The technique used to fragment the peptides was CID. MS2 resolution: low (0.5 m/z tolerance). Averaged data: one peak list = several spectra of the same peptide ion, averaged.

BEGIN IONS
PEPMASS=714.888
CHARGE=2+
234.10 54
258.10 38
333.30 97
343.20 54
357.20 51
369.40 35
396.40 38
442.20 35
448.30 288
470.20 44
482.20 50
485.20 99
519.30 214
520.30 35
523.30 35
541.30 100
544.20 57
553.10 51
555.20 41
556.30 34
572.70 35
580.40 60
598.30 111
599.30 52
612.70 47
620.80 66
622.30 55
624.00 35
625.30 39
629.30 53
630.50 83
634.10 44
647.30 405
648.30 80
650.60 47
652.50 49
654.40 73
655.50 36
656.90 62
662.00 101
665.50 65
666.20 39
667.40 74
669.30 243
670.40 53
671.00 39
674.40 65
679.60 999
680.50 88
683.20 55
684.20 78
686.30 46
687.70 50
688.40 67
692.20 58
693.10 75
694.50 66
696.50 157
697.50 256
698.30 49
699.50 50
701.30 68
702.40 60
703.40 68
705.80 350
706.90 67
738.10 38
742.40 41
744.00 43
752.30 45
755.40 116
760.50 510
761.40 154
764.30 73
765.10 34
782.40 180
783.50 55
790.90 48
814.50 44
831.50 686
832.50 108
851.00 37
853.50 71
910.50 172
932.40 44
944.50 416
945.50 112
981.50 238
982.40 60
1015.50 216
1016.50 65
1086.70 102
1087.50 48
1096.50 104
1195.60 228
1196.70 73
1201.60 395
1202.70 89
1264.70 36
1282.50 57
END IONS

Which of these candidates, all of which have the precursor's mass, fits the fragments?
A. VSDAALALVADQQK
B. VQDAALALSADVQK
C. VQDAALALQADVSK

Option C. Count of matched b and y ions: 4 for A, 15 for B and 23 for C.

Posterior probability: 99%
Fragment assignments: {"y2": 234.10, "y3": 333.30, "b3": 343.20, "y4": 448.30, "b5": 485.20, "y5": 519.30, "y5 13C": 520.30, "b6": 598.30, "b6 13C": 599.30, "y6-H2O": 629.30, "y6": 647.30, "y6 13C": 648.30, "b7": 669.30, "b7 13C": 670.40, "prec-H2O²⁺": 705.80, "y7-H2O": 742.40, "y7": 760.50, "y7 13C": 761.40, "b8-H2O": 764.30, "b8": 782.40, "b8 13C": 783.50, "y8": 831.50, "y8 13C": 832.50, "b9": 910.50, "y9": 944.50, "y9 13C": 945.50, "b10": 981.50, "b10 13C": 982.40, "y10": 1015.50, "y10 13C": 1016.50, "y11": 1086.70, "y11 13C": 1087.50, "b11": 1096.50, "b12": 1195.60, "b12 13C": 1196.70, "y12": 1201.60, "y12 13C": 1202.70, "b13-H2O": 1264.70}